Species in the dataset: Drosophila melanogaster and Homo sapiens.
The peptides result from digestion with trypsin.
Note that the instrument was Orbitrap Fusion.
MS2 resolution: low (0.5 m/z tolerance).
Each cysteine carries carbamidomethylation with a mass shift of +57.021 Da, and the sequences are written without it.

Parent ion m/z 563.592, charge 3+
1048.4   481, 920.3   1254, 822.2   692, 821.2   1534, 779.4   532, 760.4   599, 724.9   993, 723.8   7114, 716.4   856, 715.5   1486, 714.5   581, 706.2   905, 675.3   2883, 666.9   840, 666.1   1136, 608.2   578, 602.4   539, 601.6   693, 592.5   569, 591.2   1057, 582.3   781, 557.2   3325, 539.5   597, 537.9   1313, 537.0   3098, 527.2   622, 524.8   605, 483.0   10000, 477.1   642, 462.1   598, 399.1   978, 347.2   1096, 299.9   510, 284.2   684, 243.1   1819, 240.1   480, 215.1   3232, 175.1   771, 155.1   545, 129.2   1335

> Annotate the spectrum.
175.1 [y1 +R], 347.2 [y3 +AT], 462.1 [y4 +D], 591.2 [y5 +E], 706.2 [y6 +D], 821.2 [y7 +D], 920.3 [y8 +V], 1048.4 [y9 +K], 524.8 [y9^2], 582.3 [y10^2 +D], 675.3 [y12^2 +GE], 723.8 [y13^2 +P], 483.0 [y13^3], 243.1 [b2 +LE], 779.4 [y14-H2O^2], 215.1 [a2], 557.2 [p-H2O^3], 822.2 [y7+i]

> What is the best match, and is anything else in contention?
LEPGEDKVDDEDATR
Confidence: 0.99

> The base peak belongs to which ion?
That's y13^3 at m/z 483.0, in other words the last 13 residues (PGEDKVDDEDATR), charge 3+.

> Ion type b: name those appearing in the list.
b2.

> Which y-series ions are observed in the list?
y1, y3, y4, y5, y6, y7, y8, y9, y10, y12 and y13.